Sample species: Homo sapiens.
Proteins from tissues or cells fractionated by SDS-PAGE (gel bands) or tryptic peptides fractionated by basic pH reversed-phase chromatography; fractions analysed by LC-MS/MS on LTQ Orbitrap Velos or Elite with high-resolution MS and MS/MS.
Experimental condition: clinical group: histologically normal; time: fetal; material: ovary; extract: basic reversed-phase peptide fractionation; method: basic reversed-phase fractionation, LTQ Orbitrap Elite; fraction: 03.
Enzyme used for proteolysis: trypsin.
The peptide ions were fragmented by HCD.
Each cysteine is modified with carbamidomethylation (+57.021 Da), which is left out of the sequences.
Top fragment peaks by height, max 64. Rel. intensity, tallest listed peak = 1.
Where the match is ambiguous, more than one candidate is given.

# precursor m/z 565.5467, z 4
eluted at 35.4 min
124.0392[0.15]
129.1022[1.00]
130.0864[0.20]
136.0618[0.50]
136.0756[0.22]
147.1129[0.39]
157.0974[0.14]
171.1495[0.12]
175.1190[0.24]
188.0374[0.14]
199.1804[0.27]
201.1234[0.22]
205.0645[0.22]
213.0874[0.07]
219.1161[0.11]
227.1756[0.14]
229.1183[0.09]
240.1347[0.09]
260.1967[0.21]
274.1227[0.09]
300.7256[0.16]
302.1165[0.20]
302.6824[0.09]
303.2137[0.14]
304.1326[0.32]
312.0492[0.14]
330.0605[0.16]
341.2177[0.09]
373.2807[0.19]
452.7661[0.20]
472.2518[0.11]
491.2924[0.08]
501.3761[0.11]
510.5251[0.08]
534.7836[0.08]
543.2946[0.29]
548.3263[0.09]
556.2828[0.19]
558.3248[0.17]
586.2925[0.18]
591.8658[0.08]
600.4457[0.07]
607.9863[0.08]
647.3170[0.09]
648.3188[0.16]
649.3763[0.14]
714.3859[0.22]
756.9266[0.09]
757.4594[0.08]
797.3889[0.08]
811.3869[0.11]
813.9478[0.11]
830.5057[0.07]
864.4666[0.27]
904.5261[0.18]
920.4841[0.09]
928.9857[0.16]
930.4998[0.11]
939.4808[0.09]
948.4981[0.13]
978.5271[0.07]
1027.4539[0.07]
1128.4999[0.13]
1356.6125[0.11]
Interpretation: VGM[Oxidation]VETNSQDRPVDDVKIIK
Posterior probability: 0.99
Molecular formula: C95H163N27O34S | Mass error: +0.0 ppm | Bonds covered: 14 of 19 | Source protein: Peptidyl-prolyl cis-trans isomerase-like 1 (PPIL1, Q9Y3C6) | Protein positions: 142-161 | Neutral mass: 2258.158 Da | Residues whose order the peaks leave open: V1-G2, S8-Q9, R11-V13
Fragment annotation: a2 129.1022; y1-17 130.0864; y1 147.1129; b2 157.0974; b3-64 240.1347; y2 260.1967; y5(2+) 300.7256; b3 304.1326; y3 373.2807; y4 501.3761; y10(2+) 591.8658; y5 600.4457; y11(2+) 649.3763; y13(2+) 756.9266; y14(2+) 813.9478; y7 830.5057; y15(2+) 864.4666; y16-17(2+) 920.4841; y16(2+) 928.9857; y17(2+) 978.5271